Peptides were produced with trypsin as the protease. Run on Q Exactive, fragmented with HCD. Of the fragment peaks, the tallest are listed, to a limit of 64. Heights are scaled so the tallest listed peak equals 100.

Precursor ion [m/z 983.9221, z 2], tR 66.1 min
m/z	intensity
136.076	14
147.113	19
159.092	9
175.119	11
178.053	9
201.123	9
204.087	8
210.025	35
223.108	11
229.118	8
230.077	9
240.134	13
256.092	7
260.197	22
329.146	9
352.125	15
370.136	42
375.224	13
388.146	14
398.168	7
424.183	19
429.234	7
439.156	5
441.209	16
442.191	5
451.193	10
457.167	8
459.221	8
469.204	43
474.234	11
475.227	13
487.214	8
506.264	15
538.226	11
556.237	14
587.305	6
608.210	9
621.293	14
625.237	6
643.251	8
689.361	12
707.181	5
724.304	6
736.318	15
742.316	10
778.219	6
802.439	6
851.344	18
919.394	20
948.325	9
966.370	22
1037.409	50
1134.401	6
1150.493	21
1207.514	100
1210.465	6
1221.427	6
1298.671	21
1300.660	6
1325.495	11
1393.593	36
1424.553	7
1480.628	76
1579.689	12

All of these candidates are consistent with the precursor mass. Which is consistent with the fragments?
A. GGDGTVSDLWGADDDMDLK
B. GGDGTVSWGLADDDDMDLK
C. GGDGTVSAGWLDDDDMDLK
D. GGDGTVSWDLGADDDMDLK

Option B: GGDGTVSWGLADDDDMDLK. Matches among the b and y ions: 13 for A, 17 for B, 14 for C and 14 for D.

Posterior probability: 99%
Peak labels: y1 at 147.113, y2 at 260.197, y3 at 375.224, y4 at 506.264, y5 at 621.293, y6 at 736.318, y7 at 851.344, y8 at 966.370, y9 at 1037.409, y10 at 1150.493, y11 at 1207.514, y12 at 1393.593, y13 at 1480.628, y14 at 1579.689, b3 at 230.077, b5 at 388.146, b6 at 487.214, b5-H2O at 370.136, b6-H2O at 469.204, b7-H2O at 556.237, b8-H2O at 742.316, a6 at 459.221, internal TV at 201.123, internal DL at 229.118, internal TVSW at 474.234, imm. W at 159.092